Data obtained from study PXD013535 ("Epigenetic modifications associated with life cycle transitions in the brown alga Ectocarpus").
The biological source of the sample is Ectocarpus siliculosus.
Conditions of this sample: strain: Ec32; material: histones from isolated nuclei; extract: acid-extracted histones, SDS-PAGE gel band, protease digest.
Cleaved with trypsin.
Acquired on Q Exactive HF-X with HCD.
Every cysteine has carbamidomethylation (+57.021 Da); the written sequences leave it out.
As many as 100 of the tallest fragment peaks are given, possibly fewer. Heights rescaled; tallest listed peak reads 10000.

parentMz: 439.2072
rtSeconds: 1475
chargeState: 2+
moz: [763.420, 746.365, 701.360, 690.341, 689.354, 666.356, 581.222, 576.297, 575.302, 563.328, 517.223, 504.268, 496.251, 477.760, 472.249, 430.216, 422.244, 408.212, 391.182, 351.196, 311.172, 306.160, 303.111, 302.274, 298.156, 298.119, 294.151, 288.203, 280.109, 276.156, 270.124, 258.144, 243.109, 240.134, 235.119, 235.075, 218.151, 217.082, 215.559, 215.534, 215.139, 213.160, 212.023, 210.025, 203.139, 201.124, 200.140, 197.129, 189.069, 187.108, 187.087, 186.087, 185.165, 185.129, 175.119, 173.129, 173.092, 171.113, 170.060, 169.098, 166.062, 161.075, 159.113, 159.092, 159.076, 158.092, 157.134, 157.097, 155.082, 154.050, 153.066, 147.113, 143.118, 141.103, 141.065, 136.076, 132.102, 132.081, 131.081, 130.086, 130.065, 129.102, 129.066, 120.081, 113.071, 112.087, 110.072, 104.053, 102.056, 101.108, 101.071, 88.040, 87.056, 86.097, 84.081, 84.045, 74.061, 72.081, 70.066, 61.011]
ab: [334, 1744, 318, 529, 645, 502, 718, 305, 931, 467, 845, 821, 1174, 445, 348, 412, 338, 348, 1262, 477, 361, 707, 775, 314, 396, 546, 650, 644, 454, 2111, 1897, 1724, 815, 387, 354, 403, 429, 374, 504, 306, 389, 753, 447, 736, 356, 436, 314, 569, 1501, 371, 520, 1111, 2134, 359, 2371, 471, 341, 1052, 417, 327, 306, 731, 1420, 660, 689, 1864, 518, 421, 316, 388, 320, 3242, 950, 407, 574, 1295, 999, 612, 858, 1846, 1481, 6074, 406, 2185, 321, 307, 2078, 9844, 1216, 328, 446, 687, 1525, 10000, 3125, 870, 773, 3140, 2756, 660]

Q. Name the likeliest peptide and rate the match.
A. MGNALDEK (99%)

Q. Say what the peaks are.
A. 147.113 (y(1)), 276.156 (y(2)), 391.182 (y(3)), 504.268 (y(4)), 575.302 (y(5)), 689.354 (y(6)), 746.365 (y(7)), 189.069 (b(2)), 303.111 (b(3)), 129.102 (y(1)-H2O), 130.086 (y(1)-NH3), 258.144 (y(2)-H2O), 161.075 (a(2)), 243.109 (int(GNA)), 84.045 (Imm-E-H2O), 84.081 (Imm-K-NH3), 86.097 (Imm-L/I), 87.056 (Imm-N), 88.040 (Imm-D), 101.108 (Imm-K), 102.056 (Imm-E), 104.053 (Imm-M)